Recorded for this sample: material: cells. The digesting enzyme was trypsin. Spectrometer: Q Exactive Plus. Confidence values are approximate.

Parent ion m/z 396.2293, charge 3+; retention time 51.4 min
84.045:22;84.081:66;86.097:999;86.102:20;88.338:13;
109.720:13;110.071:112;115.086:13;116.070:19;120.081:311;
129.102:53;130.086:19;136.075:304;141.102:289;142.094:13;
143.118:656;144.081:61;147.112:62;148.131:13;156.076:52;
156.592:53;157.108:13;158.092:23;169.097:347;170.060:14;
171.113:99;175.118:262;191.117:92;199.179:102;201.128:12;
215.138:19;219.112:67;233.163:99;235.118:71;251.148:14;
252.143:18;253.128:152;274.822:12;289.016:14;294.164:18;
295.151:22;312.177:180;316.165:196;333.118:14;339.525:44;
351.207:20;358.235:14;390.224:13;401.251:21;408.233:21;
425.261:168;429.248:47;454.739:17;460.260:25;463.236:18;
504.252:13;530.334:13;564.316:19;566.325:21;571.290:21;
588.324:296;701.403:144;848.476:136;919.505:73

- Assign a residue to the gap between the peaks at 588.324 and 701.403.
  The two peaks differ by 113.079; this matches leucine or isoleucine (L/I), residue mass 113.084.

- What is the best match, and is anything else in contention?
  1. GLPAFIYLHR: almost certain

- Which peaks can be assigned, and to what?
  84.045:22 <?>;84.081:66 <?>;86.097:999 <L/I immonium>;86.102:20 <?>;88.338:13 <?>;
109.720:13 <?>;110.071:112 <H immonium>;115.086:13 <?>;116.070:19 <?>;120.081:311 <F immonium>;
129.102:53 <?>;130.086:19 <?>;136.075:304 <Y immonium>;141.102:289 <int(PA-CO)>;142.094:13 <?>;
143.118:656 <a2>;144.081:61 <?>;147.112:62 <?>;148.131:13 <?>;156.076:52 <?>;
156.592:53 <y2++>;157.108:13 <y1-H2O>;158.092:23 <y1-NH3>;169.097:347 <int(PA)>;170.060:14 <?>;
171.113:99 <b2>;175.118:262 <y1>;191.117:92 <int(AF-CO)>;199.179:102 <?>;201.128:12 <?>;
215.138:19 <?>;219.112:67 <int(AF)>;233.163:99 <?>;235.118:71 <?>;251.148:14 <int(LH)>;
252.143:18 <?>;253.128:152 <?>;274.822:12 <?>;289.016:14 <?>;294.164:18 <?>;
295.151:22 <y2-NH3>;312.177:180 <y2>;316.165:196 <int(PAF)>;333.118:14 <?>;339.525:44 <y8+++>;
351.207:20 <y5++>;358.235:14 <?>;390.224:13 <p-H2O+++>;401.251:21 <?>;408.233:21 <y3-NH3>;
425.261:168 <y3>;429.248:47 <int(LPAF)>;454.739:17 <?>;460.260:25 <y7++>;463.236:18 <?>;
504.252:13 <?>;530.334:13 <?>;564.316:19 <?>;566.325:21 <?>;571.290:21 <?>;
588.324:296 <y4>;701.403:144 <y5>;848.476:136 <y6>;919.505:73 <y7>